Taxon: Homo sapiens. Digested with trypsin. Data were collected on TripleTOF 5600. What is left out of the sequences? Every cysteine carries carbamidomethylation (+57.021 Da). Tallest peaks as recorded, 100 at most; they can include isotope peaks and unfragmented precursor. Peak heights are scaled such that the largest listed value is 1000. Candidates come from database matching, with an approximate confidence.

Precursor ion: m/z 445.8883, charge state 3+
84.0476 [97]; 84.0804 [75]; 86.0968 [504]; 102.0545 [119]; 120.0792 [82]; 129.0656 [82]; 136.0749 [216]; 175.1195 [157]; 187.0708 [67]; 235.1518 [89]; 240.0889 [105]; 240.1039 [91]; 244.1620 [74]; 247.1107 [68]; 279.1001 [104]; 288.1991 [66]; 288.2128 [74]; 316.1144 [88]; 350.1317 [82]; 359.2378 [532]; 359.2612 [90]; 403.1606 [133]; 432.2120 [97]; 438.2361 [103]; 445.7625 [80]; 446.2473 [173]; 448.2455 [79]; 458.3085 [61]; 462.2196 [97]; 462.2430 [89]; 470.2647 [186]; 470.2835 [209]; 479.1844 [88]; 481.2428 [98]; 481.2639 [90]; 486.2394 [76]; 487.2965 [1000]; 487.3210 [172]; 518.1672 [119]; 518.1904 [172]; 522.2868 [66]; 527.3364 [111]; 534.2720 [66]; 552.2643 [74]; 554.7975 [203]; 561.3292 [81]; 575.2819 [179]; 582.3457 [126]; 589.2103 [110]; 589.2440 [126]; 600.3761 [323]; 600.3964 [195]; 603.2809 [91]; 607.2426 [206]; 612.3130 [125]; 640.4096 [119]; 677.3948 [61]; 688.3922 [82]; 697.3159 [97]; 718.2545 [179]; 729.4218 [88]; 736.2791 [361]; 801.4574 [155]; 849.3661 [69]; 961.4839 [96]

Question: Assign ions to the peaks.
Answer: 175.12 y1, 288.20 y2, 359.24 y3, 487.30 y4, 600.38 y5, 729.42 y6, 607.24 b5, 736.28 b6, 849.37 b7, 470.26 y4-NH3, 403.16 b3-H2O, 518.19 b4-H2O, 718.25 b6-H2O, 102.05 a1, 187.07 int(DA), 316.11 int(DAE), 350.13 int(YDA), 86.10 immonium L/I, 136.07 immonium Y

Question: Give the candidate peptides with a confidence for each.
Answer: EQYDAELQALR [high, 99%]

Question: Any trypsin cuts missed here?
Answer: Missed cleavages: none.

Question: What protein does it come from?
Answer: Cingulin-like protein 1 (CGNL1, Q0VF96), residues 783 to 793.